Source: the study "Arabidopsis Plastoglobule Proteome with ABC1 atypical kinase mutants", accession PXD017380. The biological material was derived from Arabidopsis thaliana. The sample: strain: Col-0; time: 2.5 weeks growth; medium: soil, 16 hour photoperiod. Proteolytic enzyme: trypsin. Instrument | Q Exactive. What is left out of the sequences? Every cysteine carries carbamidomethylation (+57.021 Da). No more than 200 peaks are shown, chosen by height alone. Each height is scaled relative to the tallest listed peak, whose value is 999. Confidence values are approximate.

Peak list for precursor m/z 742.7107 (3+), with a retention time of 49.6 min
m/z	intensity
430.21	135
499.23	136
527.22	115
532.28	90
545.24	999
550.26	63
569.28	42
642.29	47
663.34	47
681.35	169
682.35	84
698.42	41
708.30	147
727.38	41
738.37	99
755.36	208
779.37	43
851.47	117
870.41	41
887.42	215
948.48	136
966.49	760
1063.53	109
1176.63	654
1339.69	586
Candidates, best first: {"IGGGPLGEGLDPLYPGGAFDPLN": "strong"}
Molecular formula: C102H152N24O32 | Calculated monoisotopic mass: 2225.1004 Da | Intensity explained: 79% | Bonds covered: 7 of 22 | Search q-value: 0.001 | Cleavage: one end was not made by the enzyme
Fragment assignments:
mz,ion
545.24,PGGAFD internal
966.49,b11
1176.63,b13
1339.69,b14
887.42,y9
681.35,b8
948.48,b11-H2O
430.21,PGGAF internal
851.47,b10
1063.53,b12
738.37,b9
663.34,b8-H2O
870.41,y9-NH3